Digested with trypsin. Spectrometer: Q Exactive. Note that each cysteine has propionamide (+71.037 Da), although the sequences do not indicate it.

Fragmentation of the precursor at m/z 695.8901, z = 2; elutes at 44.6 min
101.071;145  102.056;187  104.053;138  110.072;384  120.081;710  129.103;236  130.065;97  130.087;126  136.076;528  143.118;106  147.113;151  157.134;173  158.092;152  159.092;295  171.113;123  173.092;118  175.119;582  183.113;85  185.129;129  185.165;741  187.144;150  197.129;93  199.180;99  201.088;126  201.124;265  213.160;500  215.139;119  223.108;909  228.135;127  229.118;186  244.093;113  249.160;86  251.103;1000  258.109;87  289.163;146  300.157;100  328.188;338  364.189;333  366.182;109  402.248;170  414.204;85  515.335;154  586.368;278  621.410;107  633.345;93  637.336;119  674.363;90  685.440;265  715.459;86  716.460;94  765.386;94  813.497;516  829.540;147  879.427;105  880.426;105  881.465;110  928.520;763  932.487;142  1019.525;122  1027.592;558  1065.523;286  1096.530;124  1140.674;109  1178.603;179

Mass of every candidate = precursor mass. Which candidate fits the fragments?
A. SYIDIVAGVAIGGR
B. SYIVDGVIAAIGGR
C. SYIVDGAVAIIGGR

C

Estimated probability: 0.99
Ions assigned: 136.076: imm. Y, 143.118: int(AV-CO), 157.134: int(AI-CO), 158.092: y1-NH3, 171.113: int(AV), 175.119: y1, 185.129: int(AI), 185.165: int(IV-CO), 213.160: int(IV), 223.108: a2, 228.135: int(GAV), 244.093: int(DGA), 251.103: b2, 289.163: y3, 328.188: int(IVD), 364.189: b3, 402.248: y4, 515.335: y5, 586.368: y6, 685.440: y7, 813.497: y9, 928.520: y10, 1027.592: y11, 1140.674: y12